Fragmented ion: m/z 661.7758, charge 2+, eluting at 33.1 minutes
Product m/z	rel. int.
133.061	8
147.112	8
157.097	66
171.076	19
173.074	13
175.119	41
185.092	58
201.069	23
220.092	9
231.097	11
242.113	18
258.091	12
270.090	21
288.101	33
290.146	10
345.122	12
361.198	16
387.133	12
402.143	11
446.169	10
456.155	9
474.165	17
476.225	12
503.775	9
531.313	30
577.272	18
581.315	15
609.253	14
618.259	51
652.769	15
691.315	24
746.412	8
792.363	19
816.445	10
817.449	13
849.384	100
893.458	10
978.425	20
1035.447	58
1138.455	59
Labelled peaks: y1 at 175.119, y2 at 290.146, y3 at 476.225, y4 at 577.272, y5 at 691.315, y6 at 792.363, y7 at 849.384, y8 at 978.425, y9 at 1035.447, y10 at 1138.455, y11(2+) at 618.259, b2 at 185.092, b3 at 288.101, b4 at 345.122, b5 at 474.165, y11-H2O(2+) at 609.253, b3-H2O at 270.090, b5-H2O at 456.155, a2 at 157.097, a5 at 446.169, prec-H2O(2+) at 652.769, internal-PC-CO at 173.074, internal-PC at 201.069, internal-PCG at 258.091, internal-PCGE at 387.133
Proposed sequence: SPCGEGTNTWDR
Certainty: confident, 99%
PTMs: none; Elemental formula: C53H79N17O21S; Bonds covered: 11 of 11; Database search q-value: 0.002; Stretches of unproven order: none

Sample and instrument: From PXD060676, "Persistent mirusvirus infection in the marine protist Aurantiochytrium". The study asks whether two mirusvirus-like genomic elements in the marine protist Aurantiochytrium limacinum, an episome (AurliV-1) and a chromosomal integrant (AurliV-2), are expressed and produce virions. Proteomes of cells grown in standard medium and under starvation were compared by label-free DDA and DIA LC-MS/MS to detect and quantify viral proteins. Conditions of this sample: organism: Aurantiochytrium limacinum; strain: ATCC MYA-1381. The digest was prepared with trypsin. Acquisition: HCD on Orbitrap Fusion Lumos.